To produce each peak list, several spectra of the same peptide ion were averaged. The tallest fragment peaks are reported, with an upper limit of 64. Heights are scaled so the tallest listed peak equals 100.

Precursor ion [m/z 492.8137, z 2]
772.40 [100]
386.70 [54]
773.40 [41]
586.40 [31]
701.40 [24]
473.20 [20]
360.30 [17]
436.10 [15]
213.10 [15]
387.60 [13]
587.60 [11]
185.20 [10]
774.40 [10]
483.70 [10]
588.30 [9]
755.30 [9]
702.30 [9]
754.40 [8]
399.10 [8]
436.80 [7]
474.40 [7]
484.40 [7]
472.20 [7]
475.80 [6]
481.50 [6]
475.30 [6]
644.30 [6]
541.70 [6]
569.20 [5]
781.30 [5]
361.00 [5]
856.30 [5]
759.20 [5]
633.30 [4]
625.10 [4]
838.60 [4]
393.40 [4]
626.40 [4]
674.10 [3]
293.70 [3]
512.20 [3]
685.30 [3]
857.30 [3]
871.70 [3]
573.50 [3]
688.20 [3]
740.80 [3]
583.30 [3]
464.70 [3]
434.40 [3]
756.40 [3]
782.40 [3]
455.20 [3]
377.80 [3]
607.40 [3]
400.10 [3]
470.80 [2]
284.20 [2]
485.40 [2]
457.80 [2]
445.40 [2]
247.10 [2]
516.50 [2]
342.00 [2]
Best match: LVADLIRGK 0.99
Mods: none | Formula: C44H81N13O12 | Intensity explained: 69% | Protein: Large ribosomal subunit protein uL22 (rplV, P61175) | Species: Escherichia coli | Residues the ladder does not order: R7-G8
Identified fragments: y7 (772.40) | y7²⁺ (386.70) | y7 13C (773.40) | y5 (586.40) | y6 (701.40) | y4 (473.20) | y3 (360.30) | y8²⁺ (436.10) | b2 (213.10) | y5 13C (587.60) | a2 (185.20) | precursor-H2O²⁺ (483.70) | y7-NH3 (755.30) | y6 13C (702.30) | y7-H2O (754.40) | b4 (399.10) | y4 13C (474.40) | b8 (838.60) | b5 (512.20) | y7-NH3 13C (756.40) | b6-H2O (607.40) | b4 13C (400.10) | b3 (284.20)

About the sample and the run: The biological material was derived from Escherichia coli. Peptide fragmentation: CID. Fragment m/z values are accurate only to about 0.5.